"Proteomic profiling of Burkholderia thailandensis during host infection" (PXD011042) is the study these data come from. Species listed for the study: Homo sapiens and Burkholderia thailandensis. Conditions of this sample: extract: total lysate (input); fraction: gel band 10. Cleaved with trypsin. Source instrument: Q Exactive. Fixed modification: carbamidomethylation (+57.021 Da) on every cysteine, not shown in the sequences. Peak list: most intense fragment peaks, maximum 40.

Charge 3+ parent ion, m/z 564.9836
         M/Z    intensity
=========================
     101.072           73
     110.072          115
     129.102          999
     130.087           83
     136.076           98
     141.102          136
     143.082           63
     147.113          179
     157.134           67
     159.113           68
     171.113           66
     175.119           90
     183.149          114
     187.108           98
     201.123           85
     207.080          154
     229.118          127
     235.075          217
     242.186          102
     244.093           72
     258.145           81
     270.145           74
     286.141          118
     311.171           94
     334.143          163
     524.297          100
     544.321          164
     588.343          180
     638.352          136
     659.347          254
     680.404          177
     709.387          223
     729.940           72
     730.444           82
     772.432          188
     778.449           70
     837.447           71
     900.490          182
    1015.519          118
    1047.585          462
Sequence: M[Oxidation]SVALKPLQAGAYTVK, 0.99
Elemental formula: C76H129N19O22S
Backbone bonds with an ion: 8 of 15
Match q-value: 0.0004
From protein: CopC domain protein (C7S16_2624, A0AAW9CXZ8)
Position in protein: 88-103
Stretches of unproven order: M1-S2, A4-L5, P7-L8, G11-V15
Fragment annotation: immonium Q at 101.072, y1-H2O at 129.102, y1-NH3 at 130.087, immonium Y at 136.076, y1 at 147.113, SV-CO internal at 159.113, VA internal at 171.113, SV internal at 187.108, TV internal at 201.123, a2 at 207.080, b2 at 235.075, LK internal at 242.186, SVA internal at 258.145, b3-CH4SO at 270.145, b3 at 334.143, y10(2+) at 524.297, y11(2+) at 588.343, y6 at 638.352, y13(2+) at 680.404, y7 at 709.387, y14(2+) at 729.940, y14(2+) M+1 at 730.444, y8 at 837.447, y10 at 1047.585